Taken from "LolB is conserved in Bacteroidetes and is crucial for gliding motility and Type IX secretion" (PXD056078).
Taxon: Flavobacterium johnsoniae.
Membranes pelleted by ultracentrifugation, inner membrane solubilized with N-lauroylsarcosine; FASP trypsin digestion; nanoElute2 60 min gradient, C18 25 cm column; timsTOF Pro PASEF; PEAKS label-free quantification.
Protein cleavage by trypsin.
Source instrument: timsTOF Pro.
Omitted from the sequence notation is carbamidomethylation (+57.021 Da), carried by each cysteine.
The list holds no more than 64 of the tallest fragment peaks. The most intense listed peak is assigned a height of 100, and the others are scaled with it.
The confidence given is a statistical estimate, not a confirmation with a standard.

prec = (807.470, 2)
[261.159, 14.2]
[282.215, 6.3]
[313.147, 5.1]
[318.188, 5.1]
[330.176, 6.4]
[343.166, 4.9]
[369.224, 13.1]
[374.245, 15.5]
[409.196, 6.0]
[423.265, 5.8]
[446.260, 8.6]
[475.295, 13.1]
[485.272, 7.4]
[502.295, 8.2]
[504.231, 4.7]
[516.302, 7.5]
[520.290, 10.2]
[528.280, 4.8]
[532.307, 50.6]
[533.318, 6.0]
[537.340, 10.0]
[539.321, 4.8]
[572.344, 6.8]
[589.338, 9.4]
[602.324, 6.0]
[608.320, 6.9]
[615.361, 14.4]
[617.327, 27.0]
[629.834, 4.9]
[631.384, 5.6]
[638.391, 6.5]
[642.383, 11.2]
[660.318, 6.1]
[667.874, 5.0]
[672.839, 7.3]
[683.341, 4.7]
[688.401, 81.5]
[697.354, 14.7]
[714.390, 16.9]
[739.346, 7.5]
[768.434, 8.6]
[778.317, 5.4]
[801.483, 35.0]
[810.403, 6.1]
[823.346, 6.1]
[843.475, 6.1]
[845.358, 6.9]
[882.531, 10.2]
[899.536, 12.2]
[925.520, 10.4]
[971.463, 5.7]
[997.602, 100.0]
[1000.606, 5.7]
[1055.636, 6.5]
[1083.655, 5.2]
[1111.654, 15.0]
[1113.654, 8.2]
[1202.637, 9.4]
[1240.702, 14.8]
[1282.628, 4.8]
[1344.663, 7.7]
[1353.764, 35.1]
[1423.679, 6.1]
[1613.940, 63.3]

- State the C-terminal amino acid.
  K (lysine).

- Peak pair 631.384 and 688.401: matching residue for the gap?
  Observed 57.017, residue mass 57.021, matched to glycine (G).

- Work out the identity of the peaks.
  b2 = 261.159, b3 = 374.245, y5 = 475.295, b4-H2O = 485.272, y6 = 532.307, a5 = 589.338, b5 = 617.327, y7 = 631.384, y8 = 688.401, b6-NH3 = 697.354, b6 = 714.390, y9 = 801.483, y10-H2O = 882.531, y11 = 997.602, y12 = 1111.654, y13 = 1240.702, y14 = 1353.764, precursor = 1613.940

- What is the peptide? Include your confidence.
  LFLENPVLGVGAGLSK, very strong

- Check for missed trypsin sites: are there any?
  Zero missed sites.

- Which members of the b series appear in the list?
  b2, b3, b5 and b6.